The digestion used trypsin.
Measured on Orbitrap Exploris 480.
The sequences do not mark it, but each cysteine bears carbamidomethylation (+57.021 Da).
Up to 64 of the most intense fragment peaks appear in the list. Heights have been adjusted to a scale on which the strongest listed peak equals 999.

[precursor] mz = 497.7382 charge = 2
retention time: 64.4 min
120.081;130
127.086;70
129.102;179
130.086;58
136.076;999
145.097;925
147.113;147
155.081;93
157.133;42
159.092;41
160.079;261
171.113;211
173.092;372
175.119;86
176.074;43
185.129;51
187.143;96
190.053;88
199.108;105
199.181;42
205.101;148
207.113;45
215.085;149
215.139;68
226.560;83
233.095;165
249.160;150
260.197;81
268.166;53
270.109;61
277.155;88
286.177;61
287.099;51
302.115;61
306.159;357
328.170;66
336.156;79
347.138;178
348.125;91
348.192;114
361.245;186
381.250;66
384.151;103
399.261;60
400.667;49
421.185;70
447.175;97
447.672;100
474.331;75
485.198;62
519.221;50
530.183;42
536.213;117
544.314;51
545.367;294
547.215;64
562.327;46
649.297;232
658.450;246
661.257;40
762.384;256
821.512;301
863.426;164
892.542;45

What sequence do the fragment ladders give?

At charge 2+, a precursor m/z of 497.7382 gives a neutral mass of 993.462 Da.

y series from the C-terminal end, starting value H2O + H+ (19.018):
y1 175.119: +156.101 = R
y2 306.159: +131.040 = M
y3 421.185: +115.026 = D
y4 536.213: +115.028 = D
y5 649.297: +113.084 = L/I
y6 762.384: +113.087 = L/I
y7 863.426: +101.042 = T
Remaining mass between the last y ion and MH+: 131.04 = M

Match = MTLLDDMR, mass (calc.) = 993.462 Da. These steps cannot tell L from I.

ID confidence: very strong
Explained peaks: 306.159 [y2], 762.384 [y6], 649.297 [y5], 233.095 [b2], 863.426 [y7], 215.085 [b2-H2O], 205.101 [a2], 536.213 [y4], 175.119 [y1], 421.185 [y3], 328.170 [b3-H2O]
Another precursor seems to contribute: TAYLAITLK (2+, m/z 497.30): 147.113 [y1], 173.092 [b2], 260.197 [y2], 336.156 [b3], 361.245 [y3], 474.331 [y4], 545.367 [y5], 658.450 [y6], 821.512 [y7]